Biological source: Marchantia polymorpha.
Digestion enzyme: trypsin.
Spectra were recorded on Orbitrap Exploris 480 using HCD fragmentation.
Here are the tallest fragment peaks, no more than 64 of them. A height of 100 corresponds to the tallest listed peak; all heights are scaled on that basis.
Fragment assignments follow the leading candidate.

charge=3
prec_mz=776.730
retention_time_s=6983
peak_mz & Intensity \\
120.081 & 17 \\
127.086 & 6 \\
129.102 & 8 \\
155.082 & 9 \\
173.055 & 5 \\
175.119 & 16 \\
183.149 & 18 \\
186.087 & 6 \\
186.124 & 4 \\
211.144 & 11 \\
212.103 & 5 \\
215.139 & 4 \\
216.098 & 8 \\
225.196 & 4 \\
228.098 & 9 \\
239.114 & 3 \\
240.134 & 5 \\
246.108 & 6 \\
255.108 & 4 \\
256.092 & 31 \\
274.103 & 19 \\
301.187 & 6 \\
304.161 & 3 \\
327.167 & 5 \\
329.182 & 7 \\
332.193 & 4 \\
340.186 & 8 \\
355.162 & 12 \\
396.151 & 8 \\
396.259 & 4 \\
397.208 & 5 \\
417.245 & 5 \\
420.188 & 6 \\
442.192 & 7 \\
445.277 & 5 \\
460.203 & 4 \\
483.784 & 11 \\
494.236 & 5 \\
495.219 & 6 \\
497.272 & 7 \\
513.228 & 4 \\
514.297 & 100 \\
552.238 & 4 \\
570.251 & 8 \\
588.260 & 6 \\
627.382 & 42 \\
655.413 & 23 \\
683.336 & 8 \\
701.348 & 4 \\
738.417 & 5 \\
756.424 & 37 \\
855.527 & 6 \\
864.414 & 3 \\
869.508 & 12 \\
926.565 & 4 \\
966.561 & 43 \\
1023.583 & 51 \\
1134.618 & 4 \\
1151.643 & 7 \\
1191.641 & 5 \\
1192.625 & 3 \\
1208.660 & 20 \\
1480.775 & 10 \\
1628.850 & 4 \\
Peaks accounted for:
  175.12 y1
  304.16 y2
  417.25 y3
  514.30 y4
  627.38 y5
  756.42 y6
  869.51 y7
  966.56 y8
  483.78 y8(2+)
  1023.58 y9
  1151.64 y10
  1208.66 y11
  1480.78 y14
  173.06 b2
  274.10 b3
  460.20 b5
  588.26 b7
  701.35 b8
  497.27 y4-NH3
  738.42 y6-H2O
  1134.62 y10-NH3
  1191.64 y11-NH3
  256.09 b3-H2O
  355.16 b4-H2O
  442.19 b5-H2O
  513.23 b6-H2O
  570.25 b7-H2O
  683.34 b8-H2O
  246.11 a3
  127.09 int GP-CO
  155.08 int GP
  183.15 int PL-CO
  186.09 int QG
  211.14 int PL
  216.10 int SQ
  329.18 int SAGI
  340.19 int PLE
  397.21 int GPLE
  420.19 int FGSQ
  120.08 imm F
Peptide matches: {"DGTVSAGIFGSQGQGPLEIPLER": "99%"}
Mods: none
Intensity explained: 82%
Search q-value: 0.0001
Organism: Marchantia polymorpha
Residues the ladder does not order: D1-G2, V4-S5, A6-G7, G10-Q12